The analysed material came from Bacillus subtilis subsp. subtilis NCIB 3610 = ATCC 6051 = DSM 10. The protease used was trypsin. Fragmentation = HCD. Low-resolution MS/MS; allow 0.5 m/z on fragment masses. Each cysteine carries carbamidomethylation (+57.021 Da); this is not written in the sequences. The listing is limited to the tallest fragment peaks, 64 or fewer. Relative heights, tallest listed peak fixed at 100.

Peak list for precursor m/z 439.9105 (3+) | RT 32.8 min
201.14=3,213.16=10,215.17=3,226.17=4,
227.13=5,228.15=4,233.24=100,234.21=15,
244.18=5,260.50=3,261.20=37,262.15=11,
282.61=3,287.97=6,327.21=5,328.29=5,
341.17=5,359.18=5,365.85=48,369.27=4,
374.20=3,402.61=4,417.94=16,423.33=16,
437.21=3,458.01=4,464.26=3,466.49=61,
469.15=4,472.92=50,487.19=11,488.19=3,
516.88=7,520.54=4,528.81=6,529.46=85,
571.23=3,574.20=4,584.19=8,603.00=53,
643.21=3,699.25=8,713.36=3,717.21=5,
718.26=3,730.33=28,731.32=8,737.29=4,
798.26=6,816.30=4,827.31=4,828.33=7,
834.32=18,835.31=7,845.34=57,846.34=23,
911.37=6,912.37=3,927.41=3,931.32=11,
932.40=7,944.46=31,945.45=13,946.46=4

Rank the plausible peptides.
LFLVDSRPQDK, 99%

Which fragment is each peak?
233.24,a2
261.20,b2
365.85,y6^2
374.20,b3
423.33,y7^2
469.15,y4-18
472.92,y8^2
487.19,y4
488.19,y4 isotope
528.81,b9^2
529.46,y9^2
603.00,y10^2
643.21,y5
730.33,y6
731.32,y6 isotope
845.34,y7
846.34,y7 isotope
944.46,y8
945.45,y8 isotope

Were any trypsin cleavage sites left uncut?
Missed sites: 0.

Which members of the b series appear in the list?
b2, b3 and b9.

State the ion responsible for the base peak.
m/z 233.24 is due to a2, that is, the first 2 residues (LF), charge 1+, minus CO.